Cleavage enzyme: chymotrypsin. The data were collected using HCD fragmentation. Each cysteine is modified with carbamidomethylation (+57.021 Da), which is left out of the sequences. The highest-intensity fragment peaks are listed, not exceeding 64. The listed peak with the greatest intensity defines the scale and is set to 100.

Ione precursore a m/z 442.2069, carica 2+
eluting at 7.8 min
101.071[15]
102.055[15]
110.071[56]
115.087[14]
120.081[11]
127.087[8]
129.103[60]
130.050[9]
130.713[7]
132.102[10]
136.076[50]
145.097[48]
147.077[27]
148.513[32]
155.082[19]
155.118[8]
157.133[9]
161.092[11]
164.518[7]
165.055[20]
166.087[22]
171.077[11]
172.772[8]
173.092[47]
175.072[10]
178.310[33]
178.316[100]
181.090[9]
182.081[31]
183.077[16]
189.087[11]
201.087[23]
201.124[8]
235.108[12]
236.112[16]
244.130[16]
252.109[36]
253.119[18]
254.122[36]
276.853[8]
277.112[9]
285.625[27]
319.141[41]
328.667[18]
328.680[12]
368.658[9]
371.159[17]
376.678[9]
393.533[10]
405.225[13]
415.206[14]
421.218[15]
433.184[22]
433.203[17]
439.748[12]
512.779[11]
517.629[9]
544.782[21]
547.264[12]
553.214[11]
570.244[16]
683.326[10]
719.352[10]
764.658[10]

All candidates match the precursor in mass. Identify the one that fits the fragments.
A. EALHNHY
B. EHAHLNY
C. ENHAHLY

EALHNHY, option A. How many b and y ions match? 7 for A, 1 for B and 1 for C.

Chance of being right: 0.99
Fragment matches: 110.071 -> H immonium, 136.076 -> Y immonium, 173.092 -> a2, 319.141 -> y2, 182.081 -> y1, 285.625 -> y4²⁺, 201.087 -> b2, 433.184 -> y3, 433.203 -> p-H2O²⁺, 570.244 -> y4, 183.077 -> b2-H2O, 102.055 -> a1, 547.264 -> b5-H2O, 553.214 -> y4-NH3, 683.326 -> y5, 277.112 -> y4-NH3²⁺